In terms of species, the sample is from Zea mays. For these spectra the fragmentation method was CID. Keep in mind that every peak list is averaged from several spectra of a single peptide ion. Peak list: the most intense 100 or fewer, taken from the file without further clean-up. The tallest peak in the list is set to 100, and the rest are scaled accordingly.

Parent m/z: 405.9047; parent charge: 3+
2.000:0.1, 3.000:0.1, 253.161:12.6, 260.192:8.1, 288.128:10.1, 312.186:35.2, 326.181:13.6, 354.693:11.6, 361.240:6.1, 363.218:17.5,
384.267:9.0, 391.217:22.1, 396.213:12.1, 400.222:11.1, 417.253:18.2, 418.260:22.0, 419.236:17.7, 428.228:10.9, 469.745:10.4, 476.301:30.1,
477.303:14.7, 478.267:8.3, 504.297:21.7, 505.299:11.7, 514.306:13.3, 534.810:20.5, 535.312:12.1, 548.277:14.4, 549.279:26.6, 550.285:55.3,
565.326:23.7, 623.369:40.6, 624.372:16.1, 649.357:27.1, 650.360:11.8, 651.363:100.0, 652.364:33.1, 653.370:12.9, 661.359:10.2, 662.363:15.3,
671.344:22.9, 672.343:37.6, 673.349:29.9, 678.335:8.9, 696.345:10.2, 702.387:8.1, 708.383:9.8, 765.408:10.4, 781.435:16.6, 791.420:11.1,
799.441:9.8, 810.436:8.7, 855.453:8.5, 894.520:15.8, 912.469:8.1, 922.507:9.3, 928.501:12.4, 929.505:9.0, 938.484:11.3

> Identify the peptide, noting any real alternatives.
FLRPHFGTLK (confidence 99%)

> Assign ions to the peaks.
260.192 -> y2, 326.181 -> b5^2, 361.240 -> y3, 391.217 -> int. RPH, 400.222 -> y7^2, 417.253 -> b3, 418.260 -> y4, 428.228 -> b7^2, 469.745 -> b8-H2O^2, 478.267 -> y8^2, 504.297 -> int. LRPH, 505.299 -> int. LRPH M+1, 514.306 -> b4, 534.810 -> y9^2, 535.312 -> y9^2 M+1, 565.326 -> y5, 623.369 -> a5, 624.372 -> a5 M+1, 651.363 -> b5, 652.364 -> b5 M+1, 653.370 -> b5 M+2, 702.387 -> y6, 781.435 -> y7-H2O, 799.441 -> y7, 855.453 -> b7, 938.484 -> b8-H2O

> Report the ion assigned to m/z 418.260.
The peak at m/z 418.260 is y4: the last 4 residues (GTLK), charge 1+.